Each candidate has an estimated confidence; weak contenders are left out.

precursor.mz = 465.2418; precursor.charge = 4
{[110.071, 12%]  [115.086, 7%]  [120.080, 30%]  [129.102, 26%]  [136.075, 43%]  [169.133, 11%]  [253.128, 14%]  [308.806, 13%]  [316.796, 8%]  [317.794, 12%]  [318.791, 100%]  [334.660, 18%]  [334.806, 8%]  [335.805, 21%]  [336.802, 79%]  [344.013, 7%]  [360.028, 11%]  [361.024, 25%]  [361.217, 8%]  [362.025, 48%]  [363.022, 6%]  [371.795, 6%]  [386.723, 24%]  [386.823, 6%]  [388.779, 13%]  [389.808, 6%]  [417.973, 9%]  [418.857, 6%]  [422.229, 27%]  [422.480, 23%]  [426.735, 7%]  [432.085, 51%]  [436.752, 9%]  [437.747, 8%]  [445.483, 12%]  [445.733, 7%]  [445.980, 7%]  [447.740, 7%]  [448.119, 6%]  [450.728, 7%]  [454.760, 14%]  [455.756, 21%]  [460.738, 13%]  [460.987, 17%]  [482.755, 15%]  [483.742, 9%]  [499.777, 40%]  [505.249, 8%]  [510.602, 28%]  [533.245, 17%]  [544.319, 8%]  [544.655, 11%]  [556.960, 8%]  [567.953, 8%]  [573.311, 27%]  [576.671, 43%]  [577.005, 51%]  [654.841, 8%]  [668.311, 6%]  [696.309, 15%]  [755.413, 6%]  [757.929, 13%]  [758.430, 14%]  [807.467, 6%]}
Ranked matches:
  GDRGFYFSRPASRVSR: good
PTMs: none | Elemental formula: C81H124N28O23 | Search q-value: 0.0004 | Protein's organism: Homo sapiens | Measured neutral mass: 1856.938 Da | Order not fixed by the main ion series: G1-D2, G4-F5, F7-R9, P10-R13, V14-R16
Annotated peaks:
ion	m/z
imm F	120.080
imm Y	136.075
y3	361.217
y7²⁺	386.723
y14⁴⁺	422.229
y14⁴⁺+i	422.480
precursor-H2O⁴⁺	460.738
precursor-NH3⁴⁺	460.987
y9-NH3²⁺	499.777
a5	505.249
y13³⁺	510.602
b5	533.245
y10-NH3²⁺	573.311
y11-NH3²⁺	654.841
a6	668.311
b6	696.309
y7-NH3	755.413

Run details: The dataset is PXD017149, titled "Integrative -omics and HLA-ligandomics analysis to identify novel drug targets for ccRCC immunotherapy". The sample derives from Homo sapiens. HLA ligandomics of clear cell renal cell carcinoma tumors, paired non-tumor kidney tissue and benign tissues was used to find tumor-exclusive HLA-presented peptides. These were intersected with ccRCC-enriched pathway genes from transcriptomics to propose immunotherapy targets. The peptides were measured without protease digestion. Recorded with HCD fragmentation (instrument: LTQ Orbitrap).